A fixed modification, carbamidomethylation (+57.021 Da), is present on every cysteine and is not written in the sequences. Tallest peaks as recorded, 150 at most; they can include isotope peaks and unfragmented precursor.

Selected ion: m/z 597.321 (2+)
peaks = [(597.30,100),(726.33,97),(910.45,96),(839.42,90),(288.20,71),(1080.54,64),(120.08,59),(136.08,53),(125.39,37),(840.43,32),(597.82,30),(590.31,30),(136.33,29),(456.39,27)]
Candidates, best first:
* IGLAICYDIR (confidence 99%)
Formula: C53H88N14O15S; Intensity explained: 58%; Bond coverage: 5 of 9; From protein: DNA, SC003 (AO090003000448, Q2ULD8); Location: 164-173; Organism: Aspergillus oryzae; Measured neutral mass: 1192.627 Da
Interpreted peaks: Imm-Y at 136.08 | y2 at 288.20 | y5 at 726.33 | y6 at 839.42 | y7 at 910.45 | y9 at 1080.54

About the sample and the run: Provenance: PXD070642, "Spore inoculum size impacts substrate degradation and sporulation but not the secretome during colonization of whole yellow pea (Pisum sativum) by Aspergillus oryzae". Organisms in this study: Lathyrus oleraceus and Aspergillus oryzae RIB40. The protease used was trypsin. Acquisition was done on Orbitrap Exploris 480.